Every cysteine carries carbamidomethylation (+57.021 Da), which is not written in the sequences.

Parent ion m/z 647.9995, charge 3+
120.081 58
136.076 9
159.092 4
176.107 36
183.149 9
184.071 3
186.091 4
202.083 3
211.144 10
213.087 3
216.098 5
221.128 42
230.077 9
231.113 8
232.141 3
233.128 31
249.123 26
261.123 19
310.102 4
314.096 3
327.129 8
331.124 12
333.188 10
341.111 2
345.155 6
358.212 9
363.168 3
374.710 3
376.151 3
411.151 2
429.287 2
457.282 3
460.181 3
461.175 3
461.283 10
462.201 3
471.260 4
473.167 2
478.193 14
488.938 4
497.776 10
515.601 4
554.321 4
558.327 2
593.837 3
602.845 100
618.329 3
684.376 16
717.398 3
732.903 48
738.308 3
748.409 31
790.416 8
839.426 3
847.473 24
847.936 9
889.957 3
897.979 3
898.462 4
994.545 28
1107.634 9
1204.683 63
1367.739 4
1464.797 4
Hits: {"FTNDPYPLFVTWKTGR": "99%"}
Elemental formula: C93H132N22O24
Bonds covered: 12 of 15
Source protein: AMMECR1-like protein (AMMECR1L, Q6DCA0)
Location: 131-146
Protein's organism: Homo sapiens
Measured neutral mass: 1940.977 Da
Order not shown by the fragments: F1-T2, T11-W12, G15-R16
Marked peaks: 120.08 [imm. F] | 136.08 [imm. Y] | 159.09 [imm. W] | 183.15 [internal PL-CO] | 202.08 [internal ND-CO] | 211.14 [internal PL] | 213.09 [internal DP] | 216.10 [internal TN] | 221.13 [a2] | 230.08 [internal ND] | 231.11 [b2-H2O] | 232.14 [y2] | 233.13 [internal PY-CO] | 249.12 [b2] | 261.12 [internal PY] | 327.13 [internal NDP] | 331.12 [internal TND] | 333.19 [y3] | 345.16 [b3-H2O] | 358.21 [internal PLF] | 363.17 [b3] | 374.71 [y6++] | 376.15 [internal DPY] | 457.28 [internal PLFV] | 460.18 [b4-H2O] | 461.28 [y4] | 471.26 [internal PYPL] | 478.19 [b4] | 497.78 [y8++] | 554.32 [y9++] | 558.33 [internal PLFVT] | 593.84 [y10-H2O++] | 602.85 [y10++] | 618.33 [internal PYPLF] | 684.38 [y11++] | 717.40 [internal PYPLFV] | 732.90 [y12++] | 738.31 [b6] | 748.41 [y6] | 790.42 [y13++] | 847.47 [y7] | 994.55 [y8] | 1107.63 [y9] | 1204.68 [y10] | 1367.74 [y11] | 1464.80 [y12]

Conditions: The sample is from Homo sapiens. Cleavage enzyme: trypsin. Fragmented using HCD.